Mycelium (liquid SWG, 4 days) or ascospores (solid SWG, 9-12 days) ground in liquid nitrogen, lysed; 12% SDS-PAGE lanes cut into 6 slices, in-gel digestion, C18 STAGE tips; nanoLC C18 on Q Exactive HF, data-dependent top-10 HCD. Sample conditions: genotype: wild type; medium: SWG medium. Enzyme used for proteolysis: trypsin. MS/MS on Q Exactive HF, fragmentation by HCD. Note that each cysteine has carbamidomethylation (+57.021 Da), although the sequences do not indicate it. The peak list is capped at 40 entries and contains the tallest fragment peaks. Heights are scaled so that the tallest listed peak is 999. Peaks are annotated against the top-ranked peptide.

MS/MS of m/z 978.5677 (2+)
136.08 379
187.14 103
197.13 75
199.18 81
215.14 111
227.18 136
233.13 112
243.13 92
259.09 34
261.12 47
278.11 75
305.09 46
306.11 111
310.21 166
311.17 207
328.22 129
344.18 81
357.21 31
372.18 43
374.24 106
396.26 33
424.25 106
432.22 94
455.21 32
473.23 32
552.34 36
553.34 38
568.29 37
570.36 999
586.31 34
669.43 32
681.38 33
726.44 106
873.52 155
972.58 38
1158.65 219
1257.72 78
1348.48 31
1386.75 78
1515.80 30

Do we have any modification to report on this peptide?
No, nothing to report.

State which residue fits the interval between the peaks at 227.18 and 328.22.
The two peaks differ by 101.04; this matches threonine (T), residue mass 101.05.

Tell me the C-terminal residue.
The residue is lysine (K).

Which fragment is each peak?
mz,ion
374.24,y3+ +NLK
570.36,y5+ +PV
669.43,y6+ +V
726.44,y7+ +G
873.52,y8+ +F
972.58,y9+ +V
1158.65,y11+ +GE
1257.72,y12+ +V
1515.80,y14+ +EE
227.18,b2+ +LL
328.22,b3+ +T
1386.75,b13+
357.21,y3-NH3+
553.34,y5-NH3+
310.21,b3-H2O+
552.34,b5-H2O+
681.38,b6-H2O+
199.18,a2+
187.14,int LT-CO
197.13,int VP
215.14,int LT
243.13,int LE
259.09,int EE
311.17,int PVN
344.18,int TLE
372.18,int LEE
424.25,int PVNL
473.23,int TLEE

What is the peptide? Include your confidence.
LLTLEEVGEVFGVPVNLK
Match confidence: high, 90%

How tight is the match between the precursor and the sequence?
That is an error of +11.7 ppm, since the calculated m/z is 978.5562.

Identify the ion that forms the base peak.
m/z 570.36 = y5+; the last 5 residues (PVNLK), charge 1+.

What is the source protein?
Translin (SMACR_06546, A0A8S8ZUJ5), residues 126 to 143.

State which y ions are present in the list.
y3, y5, y6, y7, y8, y9, y11, y12 and y14.